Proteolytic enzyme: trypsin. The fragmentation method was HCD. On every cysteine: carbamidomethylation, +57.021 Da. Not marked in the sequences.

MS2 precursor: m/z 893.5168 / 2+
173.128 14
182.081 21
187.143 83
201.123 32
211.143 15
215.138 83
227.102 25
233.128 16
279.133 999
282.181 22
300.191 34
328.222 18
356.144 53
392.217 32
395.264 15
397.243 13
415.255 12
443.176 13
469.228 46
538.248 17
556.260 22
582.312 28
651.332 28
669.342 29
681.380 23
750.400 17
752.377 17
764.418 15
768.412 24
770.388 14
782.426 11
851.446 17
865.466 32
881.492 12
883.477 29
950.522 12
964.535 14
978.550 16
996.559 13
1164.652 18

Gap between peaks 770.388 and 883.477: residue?
Here the gap is 113.089, a match for leucine or isoleucine (L/I) with its residue mass of 113.084.

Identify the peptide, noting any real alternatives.
TLLSPEEILVSIVIPY - confident, 99%

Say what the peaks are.
279.133 [y2] | 187.143 [a2] | 215.138 [b2] | 356.144 [internal PEE] | 469.228 [internal PEEI] | 300.191 [internal LVS] | 201.123 [internal LS] | 865.466 [b8-H2O] | 392.217 [y3] | 883.477 [b8] | 582.312 [internal PEEIL] | 227.102 [internal PE] | 681.380 [internal PEEILV] | 282.181 [internal LVS-H2O] | 182.081 [y1] | 1164.652 [b11-H2O] | 328.222 [b3] | 752.377 [b7-H2O] | 978.550 [b9-H2O] | 211.143 [internal IP] | 770.388 [b7] | 173.128 [internal LS-CO] | 397.243 [b4-H2O] | 996.559 [b9] | 443.176 [internal SPEE] | 415.255 [b4]

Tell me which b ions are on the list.
b2, b3, b4, b7, b8 and b9.

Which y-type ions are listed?
y1, y2 and y3.

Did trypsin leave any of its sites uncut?
There are none.

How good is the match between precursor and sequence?
Using the theoretical m/z of 893.5161, one obtains an error of +0.8 ppm.